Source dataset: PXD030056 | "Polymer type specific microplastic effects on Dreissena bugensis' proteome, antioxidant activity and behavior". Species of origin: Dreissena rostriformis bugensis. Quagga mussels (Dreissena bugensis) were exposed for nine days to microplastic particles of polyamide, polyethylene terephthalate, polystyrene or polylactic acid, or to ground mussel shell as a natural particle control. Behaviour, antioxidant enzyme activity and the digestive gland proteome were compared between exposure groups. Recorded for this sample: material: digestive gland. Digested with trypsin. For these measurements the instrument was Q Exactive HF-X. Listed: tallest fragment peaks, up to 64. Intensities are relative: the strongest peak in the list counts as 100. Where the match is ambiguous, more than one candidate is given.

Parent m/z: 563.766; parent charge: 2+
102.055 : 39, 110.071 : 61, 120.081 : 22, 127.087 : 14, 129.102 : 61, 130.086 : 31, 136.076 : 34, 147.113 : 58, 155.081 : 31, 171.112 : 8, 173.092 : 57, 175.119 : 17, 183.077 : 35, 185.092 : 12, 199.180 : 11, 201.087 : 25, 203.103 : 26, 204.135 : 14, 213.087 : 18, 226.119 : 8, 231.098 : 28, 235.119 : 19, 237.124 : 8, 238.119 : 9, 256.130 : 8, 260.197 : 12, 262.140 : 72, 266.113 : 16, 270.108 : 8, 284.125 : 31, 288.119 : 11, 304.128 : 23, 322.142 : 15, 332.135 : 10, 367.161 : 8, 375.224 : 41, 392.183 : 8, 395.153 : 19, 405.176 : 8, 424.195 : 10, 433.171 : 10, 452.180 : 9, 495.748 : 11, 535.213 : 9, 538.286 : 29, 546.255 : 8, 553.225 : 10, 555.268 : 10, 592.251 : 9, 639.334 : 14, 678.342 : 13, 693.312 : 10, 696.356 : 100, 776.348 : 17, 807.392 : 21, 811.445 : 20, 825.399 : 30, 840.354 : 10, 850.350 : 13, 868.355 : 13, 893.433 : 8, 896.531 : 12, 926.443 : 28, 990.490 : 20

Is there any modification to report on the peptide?
The answer is no.

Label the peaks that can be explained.
147.113: y1 +K
262.140: y2 +D
375.224: y3 +I
538.286: y4 +Y
639.334: y5 +T
696.356: y6 +G
825.399: y7 +E
926.443: y8 +T
201.087: b2 +EA
129.102: y1-18
130.086: y1-17
678.342: y6-18
807.392: y7-18
183.077: b2-18
284.125: b3-18
102.055: a1
173.092: a2
203.103: TE-28 internal
213.087: TE-18 internal
231.098: TE internal
270.108: TEG-18 internal
288.119: TEG internal
304.128: GTY-18 internal
322.142: GTY internal
392.183: YID internal
136.076: imm. Y

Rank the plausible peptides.
EATEGTYIDK
Confidence: 99%
Other possibilities: -

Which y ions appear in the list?
y1, y2, y3, y4, y5, y6, y7 and y8.